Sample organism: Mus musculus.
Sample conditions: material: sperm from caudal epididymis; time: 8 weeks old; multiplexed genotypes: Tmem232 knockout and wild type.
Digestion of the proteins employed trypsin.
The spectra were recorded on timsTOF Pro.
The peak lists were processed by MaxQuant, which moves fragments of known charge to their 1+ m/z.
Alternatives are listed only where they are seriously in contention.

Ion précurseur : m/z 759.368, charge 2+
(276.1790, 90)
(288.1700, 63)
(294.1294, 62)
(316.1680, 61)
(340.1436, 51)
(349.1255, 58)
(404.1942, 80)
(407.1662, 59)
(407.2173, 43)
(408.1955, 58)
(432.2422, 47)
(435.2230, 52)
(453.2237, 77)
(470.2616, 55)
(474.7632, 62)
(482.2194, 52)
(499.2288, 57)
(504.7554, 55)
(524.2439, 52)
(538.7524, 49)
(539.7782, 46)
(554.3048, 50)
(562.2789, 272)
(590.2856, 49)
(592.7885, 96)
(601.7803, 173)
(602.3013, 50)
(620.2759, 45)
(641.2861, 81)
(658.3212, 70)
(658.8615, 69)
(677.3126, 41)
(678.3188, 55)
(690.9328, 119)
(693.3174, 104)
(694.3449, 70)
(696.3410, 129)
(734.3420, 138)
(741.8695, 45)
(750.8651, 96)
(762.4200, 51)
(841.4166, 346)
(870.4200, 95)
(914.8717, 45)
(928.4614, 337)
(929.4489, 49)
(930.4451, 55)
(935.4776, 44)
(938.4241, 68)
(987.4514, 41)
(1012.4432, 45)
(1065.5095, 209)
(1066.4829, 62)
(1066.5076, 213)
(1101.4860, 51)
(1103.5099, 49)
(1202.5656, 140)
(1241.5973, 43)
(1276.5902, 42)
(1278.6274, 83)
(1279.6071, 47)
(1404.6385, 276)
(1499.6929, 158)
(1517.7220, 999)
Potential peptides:
  IW[Oxidation]HHSFYNELR	probable
Modified residues: oxidation on W2
Theoretical neutral mass: 1516.7211 Da
Bonds covered: 8 of 10
Order taken from the database: E9-R11
Peak labels: {"694.3449": "y5", "841.4166": "y6", "928.4614": "y7", "1065.5095": "y8", "1202.5656": "y9", "601.7803": "y9²⁺", "1404.6385": "y10", "316.1680": "b2", "453.2237": "b3", "590.2856": "b4", "677.3126": "b5", "987.4514": "b7", "1101.4860": "b8", "524.2439": "y8-H2O²⁺", "592.7885": "y9-H2O²⁺", "288.1700": "a2", "1517.7220": "p", "1066.5076": "y8 iso1"}